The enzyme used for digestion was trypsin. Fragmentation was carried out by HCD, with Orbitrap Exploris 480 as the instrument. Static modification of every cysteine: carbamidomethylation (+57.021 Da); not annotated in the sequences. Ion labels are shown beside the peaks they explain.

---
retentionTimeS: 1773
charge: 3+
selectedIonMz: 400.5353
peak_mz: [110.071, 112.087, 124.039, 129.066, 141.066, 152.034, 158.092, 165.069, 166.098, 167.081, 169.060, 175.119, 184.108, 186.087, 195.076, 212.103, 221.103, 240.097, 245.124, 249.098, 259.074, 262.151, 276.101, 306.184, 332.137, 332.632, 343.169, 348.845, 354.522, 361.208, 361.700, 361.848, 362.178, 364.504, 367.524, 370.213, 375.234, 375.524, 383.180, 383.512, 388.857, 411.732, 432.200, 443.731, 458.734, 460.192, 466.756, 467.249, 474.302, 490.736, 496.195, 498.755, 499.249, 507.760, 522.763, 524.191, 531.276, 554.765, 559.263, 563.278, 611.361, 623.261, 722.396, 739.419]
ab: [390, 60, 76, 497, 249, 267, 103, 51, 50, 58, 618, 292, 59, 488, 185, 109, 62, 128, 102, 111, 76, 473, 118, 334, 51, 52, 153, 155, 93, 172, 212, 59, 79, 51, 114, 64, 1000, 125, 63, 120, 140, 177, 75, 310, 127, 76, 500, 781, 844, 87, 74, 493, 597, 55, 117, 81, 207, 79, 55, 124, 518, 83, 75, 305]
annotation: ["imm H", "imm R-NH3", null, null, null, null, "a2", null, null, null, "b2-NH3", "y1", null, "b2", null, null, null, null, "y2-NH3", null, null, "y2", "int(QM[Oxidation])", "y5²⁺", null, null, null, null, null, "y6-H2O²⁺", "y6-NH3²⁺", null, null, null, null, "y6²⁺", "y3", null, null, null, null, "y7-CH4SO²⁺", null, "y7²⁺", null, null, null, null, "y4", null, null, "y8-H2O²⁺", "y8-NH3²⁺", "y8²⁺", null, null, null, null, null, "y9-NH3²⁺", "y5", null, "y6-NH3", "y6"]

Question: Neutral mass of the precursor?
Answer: 1198.584 Da, i.e. (m/z − 1.00728) × 3.

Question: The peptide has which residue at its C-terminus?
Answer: Residue: arginine (R).

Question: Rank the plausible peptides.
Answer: GQQM[Oxidation]QHVISR [99%]

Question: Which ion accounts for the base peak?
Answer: That's y3 at m/z 375.234, in other words the last 3 residues (ISR), charge 1+.

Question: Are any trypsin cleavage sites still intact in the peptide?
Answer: None.

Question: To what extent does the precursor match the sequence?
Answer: Calculation gives m/z 400.5365, hence an error of -3.0 ppm.

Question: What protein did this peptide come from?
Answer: (rape) hypothetical protein (DARMORV10_A01P18300.1, A0A816XRM1, Brassica napus), residues 140 to 149 (other genes whose proteins hold it: 1).